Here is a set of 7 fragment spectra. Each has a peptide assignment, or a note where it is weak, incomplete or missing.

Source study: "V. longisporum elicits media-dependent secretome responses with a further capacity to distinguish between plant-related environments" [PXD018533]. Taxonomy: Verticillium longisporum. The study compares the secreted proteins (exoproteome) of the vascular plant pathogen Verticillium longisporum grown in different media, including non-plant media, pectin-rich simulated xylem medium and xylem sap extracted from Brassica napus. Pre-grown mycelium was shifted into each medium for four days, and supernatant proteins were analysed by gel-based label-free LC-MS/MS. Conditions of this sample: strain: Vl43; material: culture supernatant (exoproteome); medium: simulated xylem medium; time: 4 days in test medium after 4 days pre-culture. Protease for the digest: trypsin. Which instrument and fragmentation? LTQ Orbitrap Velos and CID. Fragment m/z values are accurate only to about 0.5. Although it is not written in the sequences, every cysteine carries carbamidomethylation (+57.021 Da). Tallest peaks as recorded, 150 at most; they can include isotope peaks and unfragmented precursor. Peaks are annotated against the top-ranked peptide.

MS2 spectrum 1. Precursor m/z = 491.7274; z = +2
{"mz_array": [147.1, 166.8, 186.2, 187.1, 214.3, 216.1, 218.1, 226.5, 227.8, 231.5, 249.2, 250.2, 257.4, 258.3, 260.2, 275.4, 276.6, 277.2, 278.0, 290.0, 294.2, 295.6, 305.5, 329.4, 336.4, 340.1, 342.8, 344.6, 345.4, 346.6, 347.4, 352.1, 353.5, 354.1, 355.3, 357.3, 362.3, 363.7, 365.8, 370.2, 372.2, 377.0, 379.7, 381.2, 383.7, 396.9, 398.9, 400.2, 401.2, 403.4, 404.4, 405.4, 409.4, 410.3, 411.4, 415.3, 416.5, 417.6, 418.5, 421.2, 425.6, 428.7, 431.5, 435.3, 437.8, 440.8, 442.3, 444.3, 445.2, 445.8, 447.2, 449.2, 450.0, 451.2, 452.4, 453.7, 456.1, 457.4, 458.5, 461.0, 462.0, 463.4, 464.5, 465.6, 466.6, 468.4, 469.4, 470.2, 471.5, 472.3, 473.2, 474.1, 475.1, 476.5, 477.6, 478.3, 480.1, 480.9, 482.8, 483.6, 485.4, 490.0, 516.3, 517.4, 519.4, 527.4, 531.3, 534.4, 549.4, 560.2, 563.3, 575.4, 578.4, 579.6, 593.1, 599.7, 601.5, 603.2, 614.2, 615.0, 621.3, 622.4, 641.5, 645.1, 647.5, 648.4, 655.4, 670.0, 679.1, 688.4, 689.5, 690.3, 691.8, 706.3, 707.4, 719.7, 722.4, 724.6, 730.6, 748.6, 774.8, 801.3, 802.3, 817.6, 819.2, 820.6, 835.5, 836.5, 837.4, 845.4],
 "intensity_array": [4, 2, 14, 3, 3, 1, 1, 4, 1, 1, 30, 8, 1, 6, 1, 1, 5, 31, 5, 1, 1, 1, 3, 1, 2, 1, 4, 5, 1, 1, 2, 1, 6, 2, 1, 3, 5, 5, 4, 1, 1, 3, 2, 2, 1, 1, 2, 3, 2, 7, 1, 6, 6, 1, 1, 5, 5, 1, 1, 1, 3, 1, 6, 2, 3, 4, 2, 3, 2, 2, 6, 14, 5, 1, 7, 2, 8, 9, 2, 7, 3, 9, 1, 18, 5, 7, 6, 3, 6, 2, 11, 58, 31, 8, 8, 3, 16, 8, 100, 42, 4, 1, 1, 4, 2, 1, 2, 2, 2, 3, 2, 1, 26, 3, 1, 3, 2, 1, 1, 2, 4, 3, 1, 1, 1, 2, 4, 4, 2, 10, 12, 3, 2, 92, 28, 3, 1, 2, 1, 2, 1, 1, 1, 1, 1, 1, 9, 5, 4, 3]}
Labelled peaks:
mz,ion
147.1,y1
249.2,a2
277.2,b2
362.3,y3
449.2,y4
482.8,precursor-H2O(2+)
578.4,y5
579.6,y5 M+1
621.3,b5
688.4,y6-H2O
706.3,y6
707.4,y6 M+1
835.5,y7
836.5,y7 M+1
Best hit: FEQESSQK 85%
Monoisotopic mass: 981.4403 Da

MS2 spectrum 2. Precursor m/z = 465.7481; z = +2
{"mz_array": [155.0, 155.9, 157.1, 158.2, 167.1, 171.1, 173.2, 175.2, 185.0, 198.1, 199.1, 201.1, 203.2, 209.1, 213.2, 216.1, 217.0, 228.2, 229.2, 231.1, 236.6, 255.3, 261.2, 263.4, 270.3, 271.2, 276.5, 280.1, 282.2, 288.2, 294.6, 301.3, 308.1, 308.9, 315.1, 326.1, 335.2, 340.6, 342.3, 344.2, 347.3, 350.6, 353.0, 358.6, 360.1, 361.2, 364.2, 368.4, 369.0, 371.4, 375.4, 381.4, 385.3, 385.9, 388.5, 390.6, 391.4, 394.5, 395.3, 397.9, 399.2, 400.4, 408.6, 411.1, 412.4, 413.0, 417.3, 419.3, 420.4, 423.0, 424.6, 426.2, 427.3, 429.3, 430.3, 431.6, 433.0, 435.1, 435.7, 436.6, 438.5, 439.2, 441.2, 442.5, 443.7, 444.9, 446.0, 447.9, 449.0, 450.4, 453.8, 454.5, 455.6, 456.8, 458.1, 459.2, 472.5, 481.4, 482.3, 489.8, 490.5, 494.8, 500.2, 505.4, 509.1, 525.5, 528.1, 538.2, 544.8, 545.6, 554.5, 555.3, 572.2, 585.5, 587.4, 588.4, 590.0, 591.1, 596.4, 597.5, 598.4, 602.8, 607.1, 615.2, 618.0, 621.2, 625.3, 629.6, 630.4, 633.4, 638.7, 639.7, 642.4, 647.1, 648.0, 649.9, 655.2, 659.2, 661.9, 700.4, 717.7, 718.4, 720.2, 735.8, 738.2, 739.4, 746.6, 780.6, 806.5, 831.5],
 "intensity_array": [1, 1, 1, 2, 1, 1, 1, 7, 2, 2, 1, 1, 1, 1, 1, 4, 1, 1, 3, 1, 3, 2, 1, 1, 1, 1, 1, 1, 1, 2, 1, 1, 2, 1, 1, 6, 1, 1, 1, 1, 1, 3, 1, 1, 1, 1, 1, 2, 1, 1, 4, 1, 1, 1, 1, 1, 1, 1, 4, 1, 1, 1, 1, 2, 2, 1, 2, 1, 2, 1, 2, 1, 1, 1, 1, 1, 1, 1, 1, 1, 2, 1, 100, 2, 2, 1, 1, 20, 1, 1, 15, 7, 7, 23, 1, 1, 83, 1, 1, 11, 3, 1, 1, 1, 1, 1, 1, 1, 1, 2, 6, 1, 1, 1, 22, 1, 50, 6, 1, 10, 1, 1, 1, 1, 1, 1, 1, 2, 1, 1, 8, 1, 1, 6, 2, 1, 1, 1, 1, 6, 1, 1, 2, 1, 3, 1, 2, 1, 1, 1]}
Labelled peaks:
mz,ion
175.2,y1
236.6,y4(2+)
375.4,y3
441.2,b4-H2O
454.5,y4-H2O
456.8,precursor-H2O(2+)
472.5,y4
587.4,y5
588.4,y5 M+1
700.4,y6
Best hit: ETLDPSLR 95%
Monoisotopic mass: 929.4818 Da

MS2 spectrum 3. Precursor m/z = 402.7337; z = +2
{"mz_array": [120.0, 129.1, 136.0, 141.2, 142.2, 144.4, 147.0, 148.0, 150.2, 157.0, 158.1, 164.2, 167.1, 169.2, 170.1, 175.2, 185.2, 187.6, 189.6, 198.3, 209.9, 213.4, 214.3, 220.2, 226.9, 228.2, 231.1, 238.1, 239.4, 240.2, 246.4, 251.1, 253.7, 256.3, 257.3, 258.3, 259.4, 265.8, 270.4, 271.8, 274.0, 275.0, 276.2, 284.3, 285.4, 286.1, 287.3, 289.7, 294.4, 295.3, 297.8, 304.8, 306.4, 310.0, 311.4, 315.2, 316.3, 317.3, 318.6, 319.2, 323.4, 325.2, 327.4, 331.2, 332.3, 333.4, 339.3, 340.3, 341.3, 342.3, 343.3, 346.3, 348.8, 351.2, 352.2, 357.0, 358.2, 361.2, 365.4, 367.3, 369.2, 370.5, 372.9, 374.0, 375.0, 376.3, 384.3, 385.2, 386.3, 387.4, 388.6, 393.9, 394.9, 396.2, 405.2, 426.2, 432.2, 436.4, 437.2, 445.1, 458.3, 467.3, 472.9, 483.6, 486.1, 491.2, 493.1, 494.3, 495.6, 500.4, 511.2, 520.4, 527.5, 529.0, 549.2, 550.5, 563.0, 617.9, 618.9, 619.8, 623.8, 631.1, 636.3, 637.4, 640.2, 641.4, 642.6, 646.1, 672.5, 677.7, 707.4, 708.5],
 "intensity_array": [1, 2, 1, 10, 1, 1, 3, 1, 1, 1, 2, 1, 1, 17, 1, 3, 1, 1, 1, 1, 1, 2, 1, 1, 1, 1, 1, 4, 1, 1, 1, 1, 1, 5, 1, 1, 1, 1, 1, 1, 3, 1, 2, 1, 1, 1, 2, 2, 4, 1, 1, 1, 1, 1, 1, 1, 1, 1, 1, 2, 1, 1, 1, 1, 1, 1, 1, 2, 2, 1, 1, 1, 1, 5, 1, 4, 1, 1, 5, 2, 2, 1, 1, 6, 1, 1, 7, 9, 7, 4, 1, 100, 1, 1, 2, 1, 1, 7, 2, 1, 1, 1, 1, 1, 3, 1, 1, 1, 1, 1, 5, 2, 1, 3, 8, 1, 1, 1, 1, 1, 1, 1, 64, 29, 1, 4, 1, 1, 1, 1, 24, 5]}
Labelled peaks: none made
Best hit: no confident match

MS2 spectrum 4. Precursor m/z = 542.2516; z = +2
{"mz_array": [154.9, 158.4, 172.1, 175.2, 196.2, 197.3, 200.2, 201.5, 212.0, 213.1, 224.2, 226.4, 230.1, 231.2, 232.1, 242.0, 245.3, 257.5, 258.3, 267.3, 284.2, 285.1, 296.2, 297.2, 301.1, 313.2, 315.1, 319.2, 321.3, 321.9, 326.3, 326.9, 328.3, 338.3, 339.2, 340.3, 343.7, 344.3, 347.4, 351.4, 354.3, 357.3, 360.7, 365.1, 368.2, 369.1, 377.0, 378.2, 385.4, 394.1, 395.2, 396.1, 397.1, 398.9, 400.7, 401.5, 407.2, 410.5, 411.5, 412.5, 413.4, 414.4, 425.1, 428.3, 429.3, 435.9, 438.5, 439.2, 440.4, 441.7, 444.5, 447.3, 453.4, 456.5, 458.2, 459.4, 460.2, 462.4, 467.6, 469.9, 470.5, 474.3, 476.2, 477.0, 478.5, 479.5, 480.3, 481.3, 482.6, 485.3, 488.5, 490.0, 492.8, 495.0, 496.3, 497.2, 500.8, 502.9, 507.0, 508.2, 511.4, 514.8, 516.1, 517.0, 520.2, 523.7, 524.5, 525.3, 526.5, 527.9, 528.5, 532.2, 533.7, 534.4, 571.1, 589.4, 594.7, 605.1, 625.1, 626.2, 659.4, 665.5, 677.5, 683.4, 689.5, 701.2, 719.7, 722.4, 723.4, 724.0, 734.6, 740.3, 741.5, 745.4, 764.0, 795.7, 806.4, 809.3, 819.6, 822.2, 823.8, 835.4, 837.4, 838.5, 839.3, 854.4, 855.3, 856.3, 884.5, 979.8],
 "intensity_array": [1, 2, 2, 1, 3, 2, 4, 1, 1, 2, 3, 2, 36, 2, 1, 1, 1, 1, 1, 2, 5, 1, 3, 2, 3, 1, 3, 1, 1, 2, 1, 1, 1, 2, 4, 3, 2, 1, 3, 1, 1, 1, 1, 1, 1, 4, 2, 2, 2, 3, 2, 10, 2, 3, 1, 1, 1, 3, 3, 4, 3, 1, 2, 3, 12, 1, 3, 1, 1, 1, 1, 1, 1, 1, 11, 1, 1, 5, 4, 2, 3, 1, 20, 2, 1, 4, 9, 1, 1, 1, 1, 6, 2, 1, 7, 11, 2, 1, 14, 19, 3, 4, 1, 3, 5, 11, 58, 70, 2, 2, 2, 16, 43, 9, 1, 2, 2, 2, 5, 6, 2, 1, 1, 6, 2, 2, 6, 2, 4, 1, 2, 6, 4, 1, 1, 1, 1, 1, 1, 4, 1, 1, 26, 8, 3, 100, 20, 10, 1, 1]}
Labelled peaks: none made
Best hit: none found

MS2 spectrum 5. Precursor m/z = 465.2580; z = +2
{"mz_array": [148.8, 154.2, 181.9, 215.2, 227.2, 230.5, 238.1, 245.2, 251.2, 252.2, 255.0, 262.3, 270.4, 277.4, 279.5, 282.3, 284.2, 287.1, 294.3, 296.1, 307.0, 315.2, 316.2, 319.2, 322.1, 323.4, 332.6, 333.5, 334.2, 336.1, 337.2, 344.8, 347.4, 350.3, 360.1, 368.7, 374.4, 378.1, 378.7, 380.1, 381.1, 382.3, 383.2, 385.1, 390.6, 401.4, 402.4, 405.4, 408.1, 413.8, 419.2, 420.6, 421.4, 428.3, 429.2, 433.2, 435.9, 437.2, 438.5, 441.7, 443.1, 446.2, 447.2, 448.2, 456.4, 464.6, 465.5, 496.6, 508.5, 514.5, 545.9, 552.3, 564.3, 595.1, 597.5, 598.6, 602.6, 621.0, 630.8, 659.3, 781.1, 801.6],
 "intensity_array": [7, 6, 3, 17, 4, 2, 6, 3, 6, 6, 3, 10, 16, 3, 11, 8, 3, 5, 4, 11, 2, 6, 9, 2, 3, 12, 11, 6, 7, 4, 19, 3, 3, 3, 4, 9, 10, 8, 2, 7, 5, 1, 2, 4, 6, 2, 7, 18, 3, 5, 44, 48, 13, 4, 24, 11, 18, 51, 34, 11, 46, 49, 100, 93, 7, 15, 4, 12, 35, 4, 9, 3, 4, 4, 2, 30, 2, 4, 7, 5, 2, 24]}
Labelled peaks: none made
Best hit: unknown

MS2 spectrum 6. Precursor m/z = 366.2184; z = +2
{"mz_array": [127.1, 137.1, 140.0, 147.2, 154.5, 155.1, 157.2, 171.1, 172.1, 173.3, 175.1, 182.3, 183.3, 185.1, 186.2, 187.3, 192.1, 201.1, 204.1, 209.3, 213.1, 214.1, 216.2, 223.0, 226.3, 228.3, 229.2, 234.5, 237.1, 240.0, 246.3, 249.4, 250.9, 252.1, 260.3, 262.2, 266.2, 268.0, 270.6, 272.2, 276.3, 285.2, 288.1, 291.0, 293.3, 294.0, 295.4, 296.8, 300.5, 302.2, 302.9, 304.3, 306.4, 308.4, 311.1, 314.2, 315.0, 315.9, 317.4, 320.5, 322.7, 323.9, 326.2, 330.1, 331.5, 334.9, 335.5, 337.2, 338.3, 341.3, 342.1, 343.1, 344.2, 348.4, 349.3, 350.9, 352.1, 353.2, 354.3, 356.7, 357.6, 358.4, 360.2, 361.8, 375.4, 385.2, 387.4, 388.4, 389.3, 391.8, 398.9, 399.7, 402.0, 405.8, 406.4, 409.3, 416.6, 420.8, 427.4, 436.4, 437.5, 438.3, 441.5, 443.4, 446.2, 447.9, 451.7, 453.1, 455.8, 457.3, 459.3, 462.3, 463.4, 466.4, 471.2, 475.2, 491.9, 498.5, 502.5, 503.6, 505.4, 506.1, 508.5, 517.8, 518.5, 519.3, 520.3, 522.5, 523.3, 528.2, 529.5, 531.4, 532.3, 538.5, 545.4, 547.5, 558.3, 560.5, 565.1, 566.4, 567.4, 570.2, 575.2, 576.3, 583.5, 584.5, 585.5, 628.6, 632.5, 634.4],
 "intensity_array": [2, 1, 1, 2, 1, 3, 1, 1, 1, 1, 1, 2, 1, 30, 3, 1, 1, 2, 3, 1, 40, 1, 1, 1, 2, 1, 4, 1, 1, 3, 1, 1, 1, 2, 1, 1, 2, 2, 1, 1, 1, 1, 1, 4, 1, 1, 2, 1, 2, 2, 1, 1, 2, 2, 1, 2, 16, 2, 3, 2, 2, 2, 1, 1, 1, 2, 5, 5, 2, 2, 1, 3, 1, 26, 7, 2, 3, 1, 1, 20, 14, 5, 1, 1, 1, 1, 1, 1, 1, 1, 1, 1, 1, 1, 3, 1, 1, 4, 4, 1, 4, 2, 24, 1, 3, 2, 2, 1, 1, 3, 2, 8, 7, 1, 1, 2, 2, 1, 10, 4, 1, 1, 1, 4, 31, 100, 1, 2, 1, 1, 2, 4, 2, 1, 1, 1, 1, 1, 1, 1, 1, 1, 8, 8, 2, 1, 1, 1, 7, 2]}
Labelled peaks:
mz,ion
185.1,a2
213.1,b2
441.5,b4
519.3,y5
520.3,y5 M+1
632.5,y6
Best hit: VLLDSGK 85%
Monoisotopic mass: 730.4225 Da

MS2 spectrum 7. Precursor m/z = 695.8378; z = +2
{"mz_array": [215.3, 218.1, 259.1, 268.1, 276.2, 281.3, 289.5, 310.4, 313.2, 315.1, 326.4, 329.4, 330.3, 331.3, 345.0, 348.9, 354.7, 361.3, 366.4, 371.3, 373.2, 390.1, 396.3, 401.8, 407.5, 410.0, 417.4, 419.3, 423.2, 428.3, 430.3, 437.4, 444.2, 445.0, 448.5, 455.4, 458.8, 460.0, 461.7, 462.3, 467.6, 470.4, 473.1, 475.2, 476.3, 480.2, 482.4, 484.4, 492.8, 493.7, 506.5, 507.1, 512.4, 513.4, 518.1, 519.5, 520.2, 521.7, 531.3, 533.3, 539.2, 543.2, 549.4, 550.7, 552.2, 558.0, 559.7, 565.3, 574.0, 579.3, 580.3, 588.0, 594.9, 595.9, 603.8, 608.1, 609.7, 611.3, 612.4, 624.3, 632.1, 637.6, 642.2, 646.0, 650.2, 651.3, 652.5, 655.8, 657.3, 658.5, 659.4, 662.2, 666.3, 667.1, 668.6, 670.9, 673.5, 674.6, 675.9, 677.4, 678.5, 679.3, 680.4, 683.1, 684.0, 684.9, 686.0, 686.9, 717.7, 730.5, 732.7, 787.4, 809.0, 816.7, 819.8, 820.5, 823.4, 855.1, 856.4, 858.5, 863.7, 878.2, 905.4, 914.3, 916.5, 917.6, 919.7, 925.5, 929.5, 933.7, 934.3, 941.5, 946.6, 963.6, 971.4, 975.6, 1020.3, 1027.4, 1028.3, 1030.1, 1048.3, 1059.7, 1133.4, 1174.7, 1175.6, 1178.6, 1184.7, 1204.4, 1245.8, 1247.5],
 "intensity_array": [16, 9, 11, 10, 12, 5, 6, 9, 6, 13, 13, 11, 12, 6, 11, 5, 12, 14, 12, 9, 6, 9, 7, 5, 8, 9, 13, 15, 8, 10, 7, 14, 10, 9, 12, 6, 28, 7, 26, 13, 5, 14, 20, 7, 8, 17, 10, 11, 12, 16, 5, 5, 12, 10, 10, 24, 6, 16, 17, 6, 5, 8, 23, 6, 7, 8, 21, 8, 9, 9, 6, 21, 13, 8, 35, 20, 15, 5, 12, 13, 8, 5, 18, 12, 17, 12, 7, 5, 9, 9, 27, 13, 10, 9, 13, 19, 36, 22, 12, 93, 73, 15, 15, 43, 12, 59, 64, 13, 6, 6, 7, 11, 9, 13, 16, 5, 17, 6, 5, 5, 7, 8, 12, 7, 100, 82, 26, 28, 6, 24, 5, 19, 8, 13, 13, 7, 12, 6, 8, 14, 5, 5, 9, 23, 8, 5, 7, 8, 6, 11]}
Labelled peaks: none made
Best hit: unassigned